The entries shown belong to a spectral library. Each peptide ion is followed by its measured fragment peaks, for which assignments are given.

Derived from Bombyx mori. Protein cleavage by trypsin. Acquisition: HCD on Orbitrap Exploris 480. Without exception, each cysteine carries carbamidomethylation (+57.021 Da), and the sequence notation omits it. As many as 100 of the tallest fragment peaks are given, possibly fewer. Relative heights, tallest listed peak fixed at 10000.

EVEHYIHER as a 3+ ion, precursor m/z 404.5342
[128.109,109] [129.067,281]
[129.103,3174] [130.087,2142]
[133.044,140] [136.077,2520] [Imm-Y]
[141.104,178] [143.119,119]
[147.046,187] [147.114,4912]
[155.119,102] [157.135,165]
[158.093,257] [y1-NH3] [169.135,110]
[173.130,201] [175.120,1683] [y1]
[181.097,324] [183.114,891]
[183.149,114] [186.125,129]
[187.109,123] [187.146,102]
[195.078,229] [195.114,115]
[197.130,108] [199.146,264]
[199.183,127] [201.126,385] [a2]
[207.114,120] [211.108,135] [b2-H2O]
[213.089,391] [221.110,232]
[225.099,108] [230.114,125]
[231.096,601] [232.143,104]
[234.147,121] [240.136,257]
[241.084,395] [248.089,147]
[249.099,339] [249.162,211]
[251.152,161] [258.147,712]
[259.091,313] [267.111,239]
[272.138,147] [273.137,177]
[276.158,1041] [286.146,128]
[304.164,337] [y2] [332.196,113]
[333.190,112] [361.188,189]
[369.180,289] [370.174,113]
[386.220,146] [387.124,117]
[387.190,10000] [412.166,135]
[427.720,202] [y6++] [441.222,555] [y3]
[468.262,108] [469.257,119]
[477.214,171] [b4-H2O] [483.242,100] [y7-H2O++]
[485.287,500] [491.765,191]
[492.247,115] [y7++] [554.307,328] [y4]
[582.342,130] [628.293,186]
[645.317,620] [648.334,166]
[717.375,370] [y5] [745.395,138]
How sure: 0.99

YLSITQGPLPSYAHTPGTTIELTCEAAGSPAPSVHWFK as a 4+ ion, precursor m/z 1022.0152
[284.163,1555] [internal PSV] [287.137,980] [internal TQG]
[290.083,1993] [internal CE] [294.184,1615] [y2]
[296.199,493] [300.121,477]
[302.173,1560] [internal SIT] [324.148,1133] [internal HW]
[346.179,8105] [b3-H2O] [351.206,519]
[361.120,2012] [internal CEA] [364.190,5669] [b3]
[391.131,1145] [internal TCE] [406.174,748]
[409.223,444] [412.225,639]
[421.222,609] [internal PSVH] [429.217,453]
[431.272,842] [447.227,1054]
[449.281,742] [450.744,1465] [y7++]
[452.255,507] [internal PAPSV] [459.264,1770] [b4-H2O]
[462.169,685] [internal TCEA] [480.264,2065] [y3]
[487.258,572] [497.277,586]
[534.789,1503] [y9++] [560.317,674] [b5-H2O]
[575.285,616] [578.316,1144]
[589.314,861] [internal PAPSVH] [599.310,751] [y4-H2O]
[607.310,719] [617.324,3127] [y4]
[628.306,528] [639.292,565]
[657.306,966] [internal PSYAHT] [688.373,569] [b6-H2O]
[706.383,562] [b6] [716.393,517] [y5]
[733.371,657] [y14-H2O++] [763.404,627] [b7]
[775.396,865] [803.424,566] [y6]
[823.414,508] [867.442,563]
[876.444,694] [900.481,5430] [y7]
[919.455,578] [922.466,619] [y26+++]
[924.470,1418] [971.517,970] [y8]
[973.535,613] [b9] [974.526,467]
[984.507,571] [b19-H2O++] [1013.491,492]
[1035.505,466] [1038.512,562]
[1050.552,767] [y9-H2O] [1052.530,497]
[1066.525,462] [1068.572,10000] [y9]
[1105.566,476] [b21-H2O++] [1108.552,517]
[1114.583,856] [b21++] [1126.566,447]
[1127.562,1082] [1128.530,713]
[1153.574,674] [1155.601,2499] [y10]
[1164.569,686] [1194.618,583] [y11-H2O]
[1198.598,521] [1204.606,499]
[1212.627,6782] [y11] [1220.588,437]
[1228.611,1103] [y23++] [1255.609,1036]
[1279.641,443] [1283.663,3909] [y12]
[1336.696,432] [y13-H2O] [1338.608,507]
[1348.168,518] [1354.702,2705] [y13]
[1368.687,632] [1451.717,494]
[1465.737,742] [b28++] [1469.733,494]
[1483.741,1278] [y14] [1522.763,692]
[1548.757,435] [b30-H2O++] [1556.752,623] [y29++]
[1557.260,1331] [y29++ 13C] [1635.847,563]
[1643.785,1232] [y15] [1744.842,1080]
[1858.915,461] [1865.964,435]
How sure: 0.99

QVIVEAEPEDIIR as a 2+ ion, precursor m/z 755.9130
[155.119,821] [159.093,414]
[171.114,289] [175.120,2959] [y1]
[182.130,3267] [183.079,447] [internal EA-H2O]
[183.114,4199] [183.150,265]
[185.166,1913] [internal VI-CO] [199.182,1068] [internal II-CO]
[200.107,583] [200.141,10000] [a2]
[201.089,400] [internal EA] [201.125,731]
[209.107,717] [210.125,4180] [b2-H2O]
[211.107,746] [b2-NH3] [211.182,1542]
[212.104,320] [213.161,1450] [internal VI]
[215.141,259] [226.120,1072]
[227.177,517] [internal II] [228.136,7964] [b2]
[229.115,1193] [239.177,448]
[243.147,402] [246.183,683]
[260.199,280] [288.205,436] [y2]
[296.199,728] [300.157,516] [internal VEA]
[319.153,294] [322.189,257]
[323.210,2517] [b3-H2O] [324.193,2252] [b3-NH3]
[325.152,295] [337.162,302]
[341.145,353] [341.221,3274] [b3]
[342.132,593] [internal PED] [342.213,713]
[357.179,276] [371.713,283] [y6++]
[376.237,1287] [394.281,334]
[395.270,647] [401.290,2434] [y3]
[413.236,259] [422.280,764] [b4-H2O]
[423.264,1177] [b4-NH3] [430.308,320]
[440.292,388] [b4] [447.274,770]
[455.216,472] [internal PEDI] [488.184,269]
[497.254,313] [516.319,1074] [y4]
[551.325,584] [b5-H2O] [552.310,540] [b5-NH3]
[568.304,277] [internal PEDII] [575.335,1305]
[622.362,249] [b6-H2O] [658.293,390]
[688.421,658] [707.382,282]
[712.361,273] [716.442,465]
[725.392,684] [y6-NH3] [738.372,458]
[739.324,473] [742.415,8882] [y6]
[746.909,850] [precursor-H2O++] [747.410,1024] [precursor-H2O++ 13C]
[751.410,358] [b7-H2O] [758.432,262]
[771.383,487] [775.443,328]
[815.505,470] [828.481,602]
[846.494,463] [853.449,535] [y7-H2O]
[854.441,566] [870.458,322]
[871.459,2961] [y7] [878.423,280]
[906.468,484] [942.496,6641] [y8]
[944.514,1014] [952.559,1272]
[1009.555,322] [1016.555,1256]
[1053.527,1350] [y9-H2O] [1071.540,8325] [y9]
[1123.622,337] [1152.592,273] [y10-H2O]
[1157.660,522] [1170.609,7705] [y10]
[1283.693,6729] [y11] [1382.756,261] [y12]
How sure: 0.99

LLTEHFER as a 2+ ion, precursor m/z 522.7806
[110.072,1951] [Imm-H] [112.088,221] [Imm-R-NH3]
[116.071,222] [119.050,363]
[120.082,1090] [Imm-F] [128.108,220]
[129.067,285] [129.103,1907]
[130.087,1128] [134.046,414]
[136.077,10000] [143.083,414]
[147.045,204] [147.114,1461]
[155.083,241] [158.094,292] [y1-NH3]
[169.135,222] [171.078,523]
[173.093,349] [173.130,295]
[175.120,2617] [y1] [183.114,381]
[185.093,270] [187.146,296] [internal LT-CO]
[188.104,710] [197.130,381] [internal LT-H2O]
[198.088,384] [199.148,479]
[199.182,5029] [a2] [201.089,211]
[201.125,475] [203.104,467] [internal TE-CO]
[204.136,547] [207.114,361]
[213.089,239] [internal TE-H2O] [215.140,367] [internal LT]
[216.100,1389] [227.177,1588] [b2]
[229.120,342] [231.098,345] [internal TE]
[232.143,372] [246.147,234]
[250.121,781] [260.198,359]
[265.119,236] [267.111,206] [internal EH]
[269.126,436] [278.116,629]
[285.136,298] [internal HF] [287.138,297] [y2-NH3]
[294.650,1823] [y4++] [297.114,376]
[299.141,2245] [304.165,460] [y2]
[310.215,237] [b3-H2O] [315.133,221]
[316.183,236] [319.166,204]
[327.135,273] [333.123,199]
[350.167,442] [y5-H2O++] [354.217,397]
[359.173,363] [y5++] [368.160,543] [internal TEH]
[371.244,455] [398.169,266]
[400.691,367] [y6-H2O++] [409.697,1388] [y6++]
[414.687,268] [451.233,1611] [y3]
[462.166,232] [466.239,804] [y7++]
[505.256,249] [528.325,449]
[567.251,259] [571.263,279] [y4-NH3]
[588.293,3120] [y4] [590.322,371]
[592.320,535] [631.361,3271]
[639.356,321] [657.362,1378]
[661.374,238] [699.321,278] [y5-H2O]
[703.350,279] [717.337,1981] [y5]
[721.361,1203] [742.396,339]
[746.369,284] [758.422,315]
[760.404,734] [774.360,414]
[800.378,243] [y6-H2O] [801.362,485] [y6-NH3]
[818.385,6904] [y6] [820.406,1418]
[831.442,1211] [884.425,502]
[931.471,1281] [y7] [942.471,252]
How sure: 0.99

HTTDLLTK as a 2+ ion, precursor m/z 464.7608
[101.072,545] [101.108,254] [Imm-K]
[102.056,740] [110.072,10000] [Imm-H]
[110.082,249] [112.088,610]
[113.072,1067] [114.056,608]
[114.092,251] [115.087,291]
[119.082,249] [120.082,3447]
[128.108,310] [129.067,255]
[129.103,4519] [y1-H2O] [130.087,1941] [y1-NH3]
[136.077,3738] [136.090,280]
[138.068,270] [141.068,398]
[141.103,312] [143.119,240]
[147.114,2759] [y1] [158.094,519]
[166.062,741] [166.099,237]
[169.098,502] [175.120,3325]
[184.109,739] [185.094,303]
[185.166,352] [186.125,282]
[187.109,276] [195.091,325]
[199.182,907] [201.101,302]
[201.125,330] [204.136,560]
[209.105,481] [209.142,898]
[226.120,302] [227.179,285]
[230.152,367] [y2-H2O] [232.142,367]
[233.166,373] [237.099,486]
[237.136,874] [239.117,1102] [b2]
[248.162,1256] [y2] [253.093,446]
[274.148,472] [285.136,352]
[289.096,474] [294.149,239]
[304.164,500] [318.132,260] [internal TTD]
[322.190,906] [331.664,238]
[335.145,374] [343.019,351]
[347.186,265] [349.166,566]
[356.189,261] [361.030,981]
[365.199,257] [388.165,267]
[400.166,346] [401.218,798]
[405.197,430] [421.208,315]
[431.090,423] [431.214,446] [internal TTDL]
[432.262,999] [437.181,447] [b4-H2O]
[447.237,263] [448.228,462]
[455.187,606] [b4] [455.758,435] [precursor-H2O++]
[473.724,863] [523.265,357]
[538.277,438] [540.276,291]
[547.289,1061] [550.265,437] [b5-H2O]
[568.279,1265] [b5] [645.318,247]
[662.315,1169] [663.343,586] [b6-H2O]
[681.359,446] [b6] [690.406,356] [y6]
[701.337,736] [764.392,277] [b7-H2O]
[766.348,273] [791.468,680] [y7]
[801.436,277] [809.382,1564]
[814.424,308] [819.360,265]
[946.453,1202] [956.422,424]
How sure: 0.99